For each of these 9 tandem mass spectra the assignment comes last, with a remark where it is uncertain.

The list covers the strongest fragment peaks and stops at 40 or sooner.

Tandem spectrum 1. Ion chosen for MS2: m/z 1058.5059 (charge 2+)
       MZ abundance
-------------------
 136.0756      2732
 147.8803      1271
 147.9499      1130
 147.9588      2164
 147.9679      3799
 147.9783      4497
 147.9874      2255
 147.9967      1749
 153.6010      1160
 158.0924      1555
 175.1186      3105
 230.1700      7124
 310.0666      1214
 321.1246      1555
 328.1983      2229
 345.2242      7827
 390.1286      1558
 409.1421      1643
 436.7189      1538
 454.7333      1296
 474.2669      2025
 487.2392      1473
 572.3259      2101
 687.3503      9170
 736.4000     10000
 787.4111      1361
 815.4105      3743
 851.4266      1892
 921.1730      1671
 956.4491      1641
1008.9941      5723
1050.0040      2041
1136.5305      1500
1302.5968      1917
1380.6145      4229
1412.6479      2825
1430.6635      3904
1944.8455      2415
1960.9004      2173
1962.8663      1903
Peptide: (+229.16)-NK(+100.02)DQGTYEDYVEGLR
Confidence: 90%
Next best: none found
Mods: a TMT 6/10/11-plex tag on the N-terminus and succinylation on K2
Chemical formula: C88[13C]4H139N22[15N]O34
Theoretical neutral mass: 2114.9959 Da
Bonds covered: 8 of 14
Identified fragments: 136.0756 = imm(Y) | 158.0924 = y1-NH3 | 175.1186 = y1 | 230.1700 = cleaved tag | 328.1983 = y3-NH3 | 345.2242 = y3 | 474.2669 = y4 | 572.3259 = b2 | 687.3503 = b3 | 736.4000 = y6 | 787.4111 = a4 | 815.4105 = b4 | 851.4266 = y7 | 956.4491 = b6-NH3 | 1380.6145 = b9

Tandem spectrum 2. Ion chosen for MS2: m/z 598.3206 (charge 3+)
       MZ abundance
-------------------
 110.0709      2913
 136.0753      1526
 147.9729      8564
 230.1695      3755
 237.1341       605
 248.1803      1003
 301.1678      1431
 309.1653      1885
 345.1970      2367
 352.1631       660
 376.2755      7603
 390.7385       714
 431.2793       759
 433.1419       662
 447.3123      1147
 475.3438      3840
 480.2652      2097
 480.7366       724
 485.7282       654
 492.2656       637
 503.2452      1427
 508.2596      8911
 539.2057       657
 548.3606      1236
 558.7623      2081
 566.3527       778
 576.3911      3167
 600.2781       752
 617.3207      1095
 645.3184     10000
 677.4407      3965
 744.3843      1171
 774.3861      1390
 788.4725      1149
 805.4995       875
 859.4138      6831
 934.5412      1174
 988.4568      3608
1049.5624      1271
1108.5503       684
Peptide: (+229.16)-DFH(+15.99)VDEQTTVK(+229.16)
Confidence: 65%
Next best: another sequence or form (prob. 35%)
Identified fragments: 110.0709 = imm(H) | 230.1695 = cleaved tag | 345.1970 = b1 | 376.2755 = y1 | 475.3438 = y2 | 485.7282 = b6-H2O++ | 492.2656 = b2 | 558.7623 = b7++ | 576.3911 = y3 | 600.2781 = b8-H2O++ | 617.3207 = a3 | 645.3184 = b3 | 677.4407 = y4 | 744.3843 = b4 | 788.4725 = y5-NH3 | 805.4995 = y5 | 859.4138 = b5 | 934.5412 = y6 | 988.4568 = b6 | 1049.5624 = y7

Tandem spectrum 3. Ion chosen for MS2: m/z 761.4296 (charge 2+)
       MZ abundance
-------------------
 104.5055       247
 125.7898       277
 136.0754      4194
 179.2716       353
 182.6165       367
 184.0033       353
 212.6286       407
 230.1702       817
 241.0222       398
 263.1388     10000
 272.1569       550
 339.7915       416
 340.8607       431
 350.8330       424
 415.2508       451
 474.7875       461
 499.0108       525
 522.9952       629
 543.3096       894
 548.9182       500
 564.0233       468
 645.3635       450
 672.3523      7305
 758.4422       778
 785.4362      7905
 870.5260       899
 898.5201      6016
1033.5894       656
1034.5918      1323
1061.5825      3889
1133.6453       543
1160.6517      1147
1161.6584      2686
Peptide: (+229.16)-GQQELLYVVPF
Confidence: 99%
Next best: none found
Mods: a TMT 6/10/11-plex tag on the N-terminus
Chemical formula: C70[13C]4H113N14[15N]O19
Theoretical neutral mass: 1520.8442 Da
Bonds covered: 8 of 10
Species: Canis lupus
Specificity: one end was not made by the enzyme
Identified fragments: 136.0754 = imm(Y) | 230.1702 = cleaved tag | 263.1388 = y2 | 415.2508 = b2 | 543.3096 = b3 | 672.3523 = b4 | 785.4362 = b5 | 870.5260 = a6 | 898.5201 = b6 | 1033.5894 = a7 | 1061.5825 = b7 | 1160.6517 = b8

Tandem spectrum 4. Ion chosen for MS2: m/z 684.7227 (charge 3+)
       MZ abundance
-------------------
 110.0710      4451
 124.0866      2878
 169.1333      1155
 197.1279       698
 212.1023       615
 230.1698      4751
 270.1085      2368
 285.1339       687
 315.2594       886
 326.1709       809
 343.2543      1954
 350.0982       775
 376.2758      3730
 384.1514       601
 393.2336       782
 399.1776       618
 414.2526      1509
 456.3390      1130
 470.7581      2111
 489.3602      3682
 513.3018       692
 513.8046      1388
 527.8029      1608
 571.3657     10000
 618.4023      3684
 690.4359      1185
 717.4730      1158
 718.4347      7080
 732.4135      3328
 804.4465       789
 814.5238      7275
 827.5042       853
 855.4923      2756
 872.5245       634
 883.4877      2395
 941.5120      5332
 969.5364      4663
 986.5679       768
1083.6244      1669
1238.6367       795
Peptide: (+229.16)-IIDFHNPGDPVEIK(+229.16)
Confidence: 99%
Next best: none found
Mods: a TMT 6/10/11-plex tag on the N-terminus and a TMT 6/10/11-plex tag on K14
Chemical formula: C89[13C]8H152N20[15N]2O26
Theoretical neutral mass: 2051.1457 Da
Bonds covered: 12 of 13
Species: Canis lupus
Specificity: one end was not made by the enzyme
Identified fragments: 110.0710 = imm(H) | 169.1333 = internal PV-CO | 197.1279 = internal PV | 212.1023 = internal NP | 230.1698 = cleaved tag | 270.1085 = internal PGD | 285.1339 = internal FH | 315.2594 = a1 | 326.1709 = internal PVE | 343.2543 = b1 | 376.2758 = y1 | 384.1514 = internal NPGD | 399.1776 = internal FHN | 456.3390 = b2 | 489.3602 = y2 | 571.3657 = b3 | 618.4023 = y3 | 690.4359 = a4 | 717.4730 = y4 | 718.4347 = b4 | 814.5238 = y5 | 855.4923 = b5 | 969.5364 = b6 | 986.5679 = y7 | 1083.6244 = y8 | 1238.6367 = b9

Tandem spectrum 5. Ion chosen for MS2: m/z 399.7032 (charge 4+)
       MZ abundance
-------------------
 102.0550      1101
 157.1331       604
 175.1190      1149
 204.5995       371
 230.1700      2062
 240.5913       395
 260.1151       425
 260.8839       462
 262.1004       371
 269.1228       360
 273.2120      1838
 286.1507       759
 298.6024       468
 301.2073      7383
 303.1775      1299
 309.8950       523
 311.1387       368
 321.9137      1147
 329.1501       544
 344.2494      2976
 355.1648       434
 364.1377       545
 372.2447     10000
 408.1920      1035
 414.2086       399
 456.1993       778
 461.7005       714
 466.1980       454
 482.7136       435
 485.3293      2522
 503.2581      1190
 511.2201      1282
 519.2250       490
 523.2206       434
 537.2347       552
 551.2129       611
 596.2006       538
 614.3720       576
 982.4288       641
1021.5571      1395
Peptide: (+229.16)-AALEAAIADAEQR and a calcium ion in place of two protons (+37.947 Da), position not fixed by the fragments
Confidence: 90%
Next best: none found
Identified fragments: 102.0550 = imm(E) | 175.1190 = y1 | 230.1700 = cleaved tag | 273.2120 = a1 | 286.1507 = y2-NH3 | 301.2073 = b1 | 303.1775 = y2 | 344.2494 = a2 | 364.1377 = y6++ | 372.2447 = b2 | 414.2086 = y3-H2O | 456.1993 = y8++ | 482.7136 = y9-H2O++ | 485.3293 = b3 | 503.2581 = y4 | 614.3720 = b4 | 982.4288 = y9

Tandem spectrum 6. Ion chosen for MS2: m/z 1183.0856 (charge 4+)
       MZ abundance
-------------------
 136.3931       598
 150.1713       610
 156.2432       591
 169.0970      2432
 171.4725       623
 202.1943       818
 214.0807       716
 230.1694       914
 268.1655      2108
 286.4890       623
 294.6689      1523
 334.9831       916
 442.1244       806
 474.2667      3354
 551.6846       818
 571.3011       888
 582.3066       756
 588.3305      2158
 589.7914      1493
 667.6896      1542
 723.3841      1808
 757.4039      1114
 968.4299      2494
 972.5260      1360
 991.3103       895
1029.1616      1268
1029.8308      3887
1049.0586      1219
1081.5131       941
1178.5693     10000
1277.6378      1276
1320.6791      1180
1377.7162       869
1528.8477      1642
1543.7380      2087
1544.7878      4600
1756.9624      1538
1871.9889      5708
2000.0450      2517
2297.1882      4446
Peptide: (+229.16)-RSDGK(+229.16)PEQTAVEDAGPAEVNEEDSDVPAVVPLSEYDAVER selected as M+1
Confidence: 85%
Next best: another sequence or form (prob. 15%)
Mods: a TMT 6/10/11-plex tag on the N-terminus and a TMT 6/10/11-plex tag on K5
Chemical formula: C195[13C]8H321N51[15N]2O76
Theoretical neutral mass: 4727.3092 Da
Bonds covered: 15 of 39
Identified fragments: 169.0970 = internal PA | 230.1694 = cleaved tag | 268.1655 = internal VPA | 294.6689 = b3++ | 474.2667 = y4 | 571.3011 = b3-NH3 | 588.3305 = b3 | 589.7914 = y10++ | 723.3841 = b17+++ | 968.4299 = y8 | 1029.1616 = b25+++ | 1049.0586 = b16++ | 1081.5131 = y9 | 1178.5693 = y10 | 1277.6378 = y11 | 1528.8477 = b10 | 1544.7878 = y14 | 1756.9624 = b12 | 1871.9889 = b13 | 2000.0450 = b15 | 2297.1882 = b18

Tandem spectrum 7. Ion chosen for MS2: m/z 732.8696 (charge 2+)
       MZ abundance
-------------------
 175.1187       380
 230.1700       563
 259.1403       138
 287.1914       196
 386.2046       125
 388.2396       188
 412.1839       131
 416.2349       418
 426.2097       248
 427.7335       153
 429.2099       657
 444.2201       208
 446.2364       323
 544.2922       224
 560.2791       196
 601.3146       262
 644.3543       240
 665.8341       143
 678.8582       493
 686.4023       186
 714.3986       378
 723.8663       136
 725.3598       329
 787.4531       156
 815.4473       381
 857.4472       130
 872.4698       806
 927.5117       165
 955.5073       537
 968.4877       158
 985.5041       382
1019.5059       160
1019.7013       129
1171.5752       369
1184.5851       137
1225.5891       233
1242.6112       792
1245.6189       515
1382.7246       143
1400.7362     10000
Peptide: (+229.16)-GEQGLTGM(+15.99)P(+15.99)GTR
Confidence: 75%
Next best: another sequence or form (prob. 25%)
Identified fragments: 175.1187 = y1 | 230.1700 = cleaved tag | 259.1403 = y2-NH3 | 287.1914 = b1 | 388.2396 = a2 | 416.2349 = b2 | 429.2099 = y4-NH3 | 446.2364 = y4 | 544.2922 = b3 | 601.3146 = b4 | 686.4023 = a5 | 714.3986 = b5 | 723.8663 = p-H2O++ | 787.4531 = a6 | 815.4473 = b6 | 857.4472 = y9-CH4SO | 872.4698 = b7 | 955.5073 = b8-CH4SO | 985.5041 = y10-CH4SO | 1019.5059 = b8

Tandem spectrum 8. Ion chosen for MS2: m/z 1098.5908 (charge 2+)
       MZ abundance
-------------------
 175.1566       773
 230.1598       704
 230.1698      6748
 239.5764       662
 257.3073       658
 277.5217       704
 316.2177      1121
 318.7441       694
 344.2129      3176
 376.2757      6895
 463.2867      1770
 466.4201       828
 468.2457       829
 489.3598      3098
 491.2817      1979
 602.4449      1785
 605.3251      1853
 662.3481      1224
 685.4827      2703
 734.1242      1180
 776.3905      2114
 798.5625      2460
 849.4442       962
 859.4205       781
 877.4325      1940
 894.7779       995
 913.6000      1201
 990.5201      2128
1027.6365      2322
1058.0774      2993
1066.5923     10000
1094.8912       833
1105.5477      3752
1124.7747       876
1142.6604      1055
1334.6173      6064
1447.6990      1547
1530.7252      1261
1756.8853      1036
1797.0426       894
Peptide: (+229.16)-NFNGNTLDNDIM(+15.99)LIK(+229.16)
Confidence: 99%
Next best: none found
Mods: a TMT 6/10/11-plex tag on the N-terminus, oxidation on M12 and a TMT 6/10/11-plex tag on K15
Chemical formula: C90[13C]8H160N22[15N]2O30S
Theoretical neutral mass: 2195.1662 Da
Bonds covered: 13 of 14
Species: Sus scrofa
Specificity: one end was not made by the enzyme
Identified fragments: 230.1698 = cleaved tag | 316.2177 = a1 | 344.2129 = b1 | 376.2757 = y1 | 463.2867 = a2 | 489.3598 = y2 | 491.2817 = b2 | 602.4449 = y3 | 605.3251 = b3 | 662.3481 = b4 | 685.4827 = y4-CH4SO | 776.3905 = b5 | 798.5625 = y5-CH4SO | 849.4442 = a6 | 859.4205 = b6-H2O | 877.4325 = b6 | 990.5201 = b7 | 1027.6365 = y7-CH4SO | 1066.5923 = p-CH4SO++ | 1105.5477 = b8 | 1142.6604 = y8-CH4SO | 1334.6173 = b10 | 1447.6990 = b11

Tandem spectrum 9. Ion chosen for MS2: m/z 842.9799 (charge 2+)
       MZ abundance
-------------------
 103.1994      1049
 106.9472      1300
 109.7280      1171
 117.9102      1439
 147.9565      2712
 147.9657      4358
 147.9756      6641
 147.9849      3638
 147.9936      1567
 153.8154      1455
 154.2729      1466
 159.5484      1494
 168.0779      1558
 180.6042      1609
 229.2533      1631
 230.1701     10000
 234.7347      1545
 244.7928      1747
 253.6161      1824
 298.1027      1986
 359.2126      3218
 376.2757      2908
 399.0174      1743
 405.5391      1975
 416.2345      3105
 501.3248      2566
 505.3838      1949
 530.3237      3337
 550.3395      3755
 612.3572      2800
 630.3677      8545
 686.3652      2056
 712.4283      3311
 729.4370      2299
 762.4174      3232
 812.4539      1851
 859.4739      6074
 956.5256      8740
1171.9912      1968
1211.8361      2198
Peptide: (+229.16)-EGITVPPPDSSK(+229.16)
Confidence: 99%
Next best: none found
Mods: a TMT 6/10/11-plex tag on the N-terminus and a TMT 6/10/11-plex tag on K12
Chemical formula: C69[13C]8H127N15[15N]2O24
Theoretical neutral mass: 1683.9449 Da
Bonds covered: 8 of 11
Species: Canis lupus
Identified fragments: 230.1701 = cleaved tag | 359.2126 = b1 | 376.2757 = y1 | 416.2345 = b2 | 501.3248 = a3 | 550.3395 = y3 | 612.3572 = b4-H2O | 630.3677 = b4 | 729.4370 = b5 | 762.4174 = y5 | 859.4739 = y6 | 956.5256 = y7

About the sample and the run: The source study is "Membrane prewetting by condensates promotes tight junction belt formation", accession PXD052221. In terms of species, the sample is from Canis lupus familiaris. Proteolysis was carried out with trypsin. Note that the instrument was Orbitrap Fusion Lumos.